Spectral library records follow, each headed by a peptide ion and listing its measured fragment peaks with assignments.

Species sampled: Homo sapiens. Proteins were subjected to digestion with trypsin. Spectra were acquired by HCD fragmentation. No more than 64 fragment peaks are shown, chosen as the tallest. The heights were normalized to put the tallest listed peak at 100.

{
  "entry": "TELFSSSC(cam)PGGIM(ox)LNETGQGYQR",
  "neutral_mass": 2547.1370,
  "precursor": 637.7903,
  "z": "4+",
  "mz": [708.342, 523.263, 133.043, 231.098, 809.391, 631.608, 818.891, 344.182, 580.262, 1052.476, 938.432, 203.103, 472.223, 594.913, 297.192, 651.321, 1165.561, 120.081, 786.892, 212.103, 325.187, 129.055, 175.119, 585.311, 491.250, 574.259, 116.017, 129.102, 699.352, 303.178, 408.226, 358.666, 204.134, 891.868, 131.070, 113.060, 828.396, 625.937, 920.422, 578.280, 1248.599, 691.319, 413.203, 716.322, 1035.450, 261.127, 147.113, 739.364, 1312.597, 560.274, 133.086, 625.604, 466.244, 647.308, 228.135, 629.295, 102.055, 882.861, 500.237, 105.066, 612.929, 101.071, 537.562, 886.431],
  "intensity": [100, 83, 79, 77, 73, 63, 57, 44, 43, 42, 40, 40, 35, 35, 33, 27, 26, 24, 24, 23, 21, 21, 20, 20, 19, 19, 18, 17, 17, 17, 17, 16, 16, 16, 15, 15, 15, 14, 13, 13, 13, 13, 12, 12, 12, 12, 12, 12, 12, 11, 11, 11, 11, 11, 11, 10, 10, 10, 10, 10, 10, 9, 9, 9],
  "annotation": ["y6", "y4", "imm(C(cam))", "b2", "y7", "", "y15²⁺", "b3", "", "y9", "y8", "a2", "internal PGGIM(ox)", "", "", "y5", "y10", "imm(F)", "y15-CH4SO²⁺", "internal PGG", "internal PGGI", "", "y1", "internal PGGIM(ox)L", "b4", "", "", "", "", "y2", "", "", "", "", "", "", "", "", "y8-H2O", "b5", "y11-CH4SO", "y6-NH3", "", "", "y9-NH3", "internal IM(ox)", "", "", "y11", "b5-H2O", "", "", "y3", "b6-H2O", "internal LN", "", "imm(E)", "", "", "", "", "imm(Q)", "", ""]
}
Conf.: confident, 99%

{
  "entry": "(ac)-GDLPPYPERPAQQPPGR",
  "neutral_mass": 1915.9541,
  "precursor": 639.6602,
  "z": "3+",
  "mz": [795.410, 530.609, 746.884, 616.827, 136.075, 129.102, 698.358, 328.149, 300.155, 786.899, 233.128, 534.303, 175.118, 608.820, 880.437, 217.081, 498.261, 215.066, 288.118, 120.081, 426.246, 545.762, 147.112, 201.123, 786.398, 261.122, 850.452, 358.173, 801.381, 110.071, 816.442, 372.207, 235.143, 270.106, 608.320, 130.086, 101.070, 893.400, 497.266, 337.149, 618.342, 744.281, 130.065, 159.091, 582.793, 126.053, 771.405, 733.404, 503.777, 514.312, 401.202, 284.171, 102.054, 263.138, 245.076, 173.091, 181.060, 605.314, 195.112, 155.081, 524.600, 828.421, 482.278, 504.286],
  "intensity": [100, 90, 89, 56, 21, 21, 17, 14, 14, 12, 12, 11, 10, 9, 9, 8, 8, 7, 7, 7, 7, 7, 6, 6, 6, 6, 6, 6, 6, 6, 6, 5, 5, 5, 5, 4, 4, 4, 4, 4, 4, 4, 4, 4, 4, 3, 3, 3, 3, 3, 3, 3, 3, 3, 3, 3, 3, 3, 3, 3, 3, 3, 3, 3],
  "annotation": ["y14²⁺", "y14³⁺", "y13²⁺", "y11²⁺", "imm(Y)", "", "y12²⁺", "b3", "a3", "y14-NH3²⁺", "internal PY-CO", "", "y1", "", "", "", "", "b2", "", "", "y4", "", "", "", "y14-H2O²⁺", "internal PY", "y8", "internal PPY", "", "", "", "", "", "", "y11-NH3²⁺", "", "imm(Q)", "b8-H2O", "", "", "", "", "", "", "", "", "", "", "y9²⁺", "", "", "", "imm(E)", "", "", "", "", "", "internal PP", "internal PG", "", "", "", ""]
}
Conf.: confident, 99%

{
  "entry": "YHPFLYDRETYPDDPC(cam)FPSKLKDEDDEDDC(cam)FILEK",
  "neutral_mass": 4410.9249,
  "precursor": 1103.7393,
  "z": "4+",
  "mz": [301.129, 1512.663, 284.103, 273.134, 166.061, 389.239, 1300.579, 1185.551, 1371.278, 228.113, 276.155, 258.144, 129.102, 313.187, 1172.048, 1365.612, 1398.638, 1397.647, 809.425, 147.112, 683.345, 924.453, 756.836, 502.324, 328.113, 1293.605, 1792.754, 1806.749, 1283.559, 1643.661, 217.133, 136.075, 1711.012, 1294.626, 405.159, 1473.652, 1770.756, 925.470, 1464.138, 1953.276, 1157.561, 650.398, 984.572, 962.398, 1073.542, 1447.131, 1017.994, 885.876, 1917.854, 1359.105, 1341.619, 830.425, 1259.900, 1486.680, 245.128, 1339.919, 1642.658, 1101.805, 1168.528, 1039.480, 649.391, 825.367, 1649.730, 358.212],
  "intensity": [100, 31, 30, 24, 16, 13, 12, 9, 9, 8, 6, 6, 6, 5, 5, 5, 5, 5, 5, 5, 5, 4, 4, 4, 4, 4, 4, 4, 3, 3, 3, 3, 3, 3, 3, 3, 3, 3, 3, 3, 3, 3, 3, 3, 3, 3, 3, 3, 3, 3, 3, 3, 3, 3, 3, 2, 2, 2, 2, 2, 2, 2, 2, 2],
  "annotation": ["b2", "", "", "b4²⁺", "", "y3", "y21²⁺", "", "y33³⁺", "", "y2", "y2-H2O", "y1-H2O", "internal PSK", "y19²⁺", "", "", "", "y6", "y1", "", "y7", "", "y4", "internal PDD", "", "", "", "y10", "y13+i", "internal PF-CO", "imm(Y)", "", "", "internal PC(cam)F", "", "y14", "", "y24²⁺", "", "", "", "", "", "", "", "", "y14²⁺", "", "", "", "", "", "", "internal PF", "", "y13", "", "y9", "y8", "y5", "", "", "internal PFL"]
}
Conf.: confident, 99%